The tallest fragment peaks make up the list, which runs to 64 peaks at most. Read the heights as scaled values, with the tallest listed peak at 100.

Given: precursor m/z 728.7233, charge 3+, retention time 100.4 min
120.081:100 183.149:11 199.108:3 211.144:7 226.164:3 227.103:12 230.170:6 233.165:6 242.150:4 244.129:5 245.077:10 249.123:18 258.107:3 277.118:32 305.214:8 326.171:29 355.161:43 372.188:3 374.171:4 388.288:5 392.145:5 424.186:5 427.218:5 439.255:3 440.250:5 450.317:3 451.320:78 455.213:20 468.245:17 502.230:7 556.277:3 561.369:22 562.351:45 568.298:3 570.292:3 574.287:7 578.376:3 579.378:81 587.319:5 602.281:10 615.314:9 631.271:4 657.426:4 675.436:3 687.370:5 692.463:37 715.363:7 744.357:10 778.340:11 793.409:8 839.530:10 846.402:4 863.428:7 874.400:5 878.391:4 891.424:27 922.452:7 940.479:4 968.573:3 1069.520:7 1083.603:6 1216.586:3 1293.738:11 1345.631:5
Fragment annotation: 120.081 is Imm-F, 579.378 is y2, 451.320 is y1, 562.351 is y2-NH3, 355.161 is internal PEQ, 692.463 is y3, 277.118 is b2, 326.171 is internal PLD, 891.424 is b7, 561.369 is y2-H2O, 455.213 is internal PLDE, 249.123 is a2, 468.245 is internal PEQL, 227.103 is internal PE, 183.149 is internal LP-CO, 778.340 is b6, 1293.738 is y8, 602.281 is internal PLDEF, 839.530 is y4, 245.077 is internal DE, 305.214 is whole tag, 211.144 is internal LP, 863.428 is a7, 715.363 is internal PLDEFL, 502.230 is internal FPEQ, 1083.603 is y6, 1345.631 is b11, 392.145 is internal DEF, 424.186 is b3, 874.400 is b7-NH3, 242.150 is internal QL, 374.171 is internal EFP, 1216.586 is b10, 968.573 is y5, 199.108 is internal PE-CO, 258.107 is internal EQ, 439.255 is internal LPLD, 675.436 is y3-NH3, 226.164 is y1++
Interpretation: FEFPEQLPLDEFLQK(+304.21)
Confidence: high
Runners-up: nothing close
PTMs: a TMTpro tag on K15
Monoisotopic mass: 2183.1475 Da
Matched intensity: 85%
Cleavages seen: 10 of 14
Residues the ladder does not order: F1-E2, P4-Q6, P8-L9

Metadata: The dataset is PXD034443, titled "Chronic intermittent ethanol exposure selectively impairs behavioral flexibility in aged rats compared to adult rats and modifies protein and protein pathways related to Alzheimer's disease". The biological material was derived from Rattus norvegicus. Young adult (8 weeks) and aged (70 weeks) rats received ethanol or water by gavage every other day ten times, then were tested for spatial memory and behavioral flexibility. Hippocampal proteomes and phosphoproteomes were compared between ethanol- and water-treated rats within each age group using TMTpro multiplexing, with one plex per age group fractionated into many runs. Recorded for this sample: material: hippocampus; time: young adult (8 weeks old at start); tmt mix: ethanol gavage and water gavage rats; fraction: 23. The proteins were cleaved with trypsin. The instrument used was Q Exactive HF.